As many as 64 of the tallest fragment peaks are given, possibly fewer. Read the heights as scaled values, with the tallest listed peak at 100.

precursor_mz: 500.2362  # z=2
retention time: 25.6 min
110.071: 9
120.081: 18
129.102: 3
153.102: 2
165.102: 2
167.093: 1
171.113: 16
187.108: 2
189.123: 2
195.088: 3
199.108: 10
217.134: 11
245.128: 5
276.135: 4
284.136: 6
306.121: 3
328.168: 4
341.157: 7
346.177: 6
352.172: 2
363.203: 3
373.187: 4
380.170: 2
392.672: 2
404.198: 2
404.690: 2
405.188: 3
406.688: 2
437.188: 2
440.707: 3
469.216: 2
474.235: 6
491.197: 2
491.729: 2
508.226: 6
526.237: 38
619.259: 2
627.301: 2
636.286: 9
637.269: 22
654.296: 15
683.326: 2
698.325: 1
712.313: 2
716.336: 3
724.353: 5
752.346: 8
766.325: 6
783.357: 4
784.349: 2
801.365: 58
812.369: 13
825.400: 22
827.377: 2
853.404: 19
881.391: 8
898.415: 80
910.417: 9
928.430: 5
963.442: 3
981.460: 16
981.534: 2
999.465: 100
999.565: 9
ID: TPFQGQGHGA, 99%
Theoretical neutral mass: 998.4570 Da
Mass error: +0.9 ppm
Bonds covered: 9 of 9
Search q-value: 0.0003
Protein: Histone acetyltransferase type B catalytic subunit (HAT1, O14929)
Taxon: Homo sapiens
Marked peaks: p at 999.47 | y9 at 898.42 | y8 at 801.37 | y6 at 526.24 | a8 at 825.40 | y7-17 at 637.27 | b8 at 853.40 | Imm-F at 120.08 | a2 at 171.11 | y7 at 654.30 | internal PF-28 at 217.13 | b2 at 199.11 | b9 at 910.42 | Imm-H at 110.07 | y9-17 at 881.39 | y4 at 341.16 | y3 at 284.14 | b4 at 474.24 | b3 at 346.18 | internal PF at 245.13 | internal FQ at 276.14 | b3-18 at 328.17 | internal PFQ at 373.19 | internal GH at 195.09 | b7 at 716.34 | y5 at 469.22 | internal GQGH at 380.17 | y8-17^2+ at 392.67 | internal GH-28 at 167.09 | b7-18 at 698.33

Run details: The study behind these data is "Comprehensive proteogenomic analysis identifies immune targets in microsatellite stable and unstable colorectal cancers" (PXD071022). The material is from Homo sapiens. Conditions of this sample: material: primary tumor tissue (colon); clinical group: colorectal adenocarcinoma; extract: HLA class I peptides (W6/32 immunoprecipitation). The workflow contained no protease digestion step. Instrument = Orbitrap Ascend.